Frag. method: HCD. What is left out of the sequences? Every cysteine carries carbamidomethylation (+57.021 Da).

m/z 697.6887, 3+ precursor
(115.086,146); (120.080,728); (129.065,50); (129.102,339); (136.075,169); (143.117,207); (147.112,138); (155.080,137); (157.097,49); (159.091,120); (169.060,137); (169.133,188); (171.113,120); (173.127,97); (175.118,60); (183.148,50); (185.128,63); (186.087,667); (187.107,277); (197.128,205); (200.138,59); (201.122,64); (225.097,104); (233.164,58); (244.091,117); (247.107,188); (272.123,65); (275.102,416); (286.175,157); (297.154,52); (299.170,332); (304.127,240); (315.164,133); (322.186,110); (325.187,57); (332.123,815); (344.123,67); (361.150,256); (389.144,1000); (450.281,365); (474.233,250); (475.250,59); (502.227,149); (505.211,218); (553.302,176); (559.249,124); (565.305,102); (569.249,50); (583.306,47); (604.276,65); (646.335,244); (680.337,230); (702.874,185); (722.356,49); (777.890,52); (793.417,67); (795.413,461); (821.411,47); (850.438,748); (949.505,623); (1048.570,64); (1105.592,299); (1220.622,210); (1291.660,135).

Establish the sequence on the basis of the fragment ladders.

Neutral precursor mass: 2090.044 Da, from m/z 697.6887 at charge 3+.

The y ions, taken from the C-terminus, build up from water plus a proton (19.018):
y1 147.112: +128.094 = K
y3 450.281: +303.169 = possibly F + R (order not shown)
y4 565.305: +115.024 = D
y5 680.337: +115.032 = D
y6 793.417: +113.080 = L/I
y7 850.438: +57.021 = G
y8 949.505: +99.067 = V
y9 1048.570: +99.065 = V
y10 1105.592: +57.022 = G
y11 1220.622: +115.030 = D
y12 1291.660: +71.038 = A
Gap between the last y ion and the whole peptide (MH+): 799.39 = an unassigned stretch

b series, read from the N-terminus, starting from a proton (1.007):
b ion 275.102: +274.095 = an unassigned stretch
b ion 332.123: +57.021 = G
b ion 389.144: +57.021 = G
b ion 502.227: +113.083 = L/I
b ion 559.249: +57.022 = G

Across the two ladders, b 559.249 to the complement of y 1291.660: 241.15 = possibly L/I + Q (order not shown)

The steps fix <gap 274.095>GGLG<gap 241.15>ADGVVGLDD<gap 303.169>K, where a mass stands for residues that they leave open. L is written for L/I.

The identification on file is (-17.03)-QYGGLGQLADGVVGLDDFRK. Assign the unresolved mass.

- (-17.03)-QY: calculated 274.095, observed 274.095
- QL: calculated 241.143, observed 241.15
- FR: calculated 303.170, observed 303.169
The peptide's calculated mass is 2090.043 Da.

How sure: 99%
Matched peaks: 120.08 [imm. F] | 129.10 [y1-H2O+] | 136.08 [imm. Y] | 143.12 [internal GL-CO] | 147.11 [y1+] | 157.10 [internal GV] | 171.11 [internal GL] | 185.13 [internal LA] | 186.09 [internal GQ] | 244.09 [internal ADG] | 247.11 [a2+] | 272.12 [internal DGV] | 275.10 [b2+] | 299.17 [internal LGQ] | 304.13 [a3+] | 332.12 [b3+] | 361.15 [a4+] | 389.14 [b4+] | 450.28 [y3+] | 474.23 [a5+] | 502.23 [b5+] | 553.30 [y10++] | 559.25 [b6+] | 565.31 [y4+] | 646.34 [y12++] | 680.34 [y5+] | 702.87 [y13++] | 793.42 [y6+] | 795.41 [y15++] | 850.44 [y7+] | 949.51 [y8+] | 1048.57 [y9+] | 1105.59 [y10+] | 1220.62 [y11+] | 1291.66 [y12+]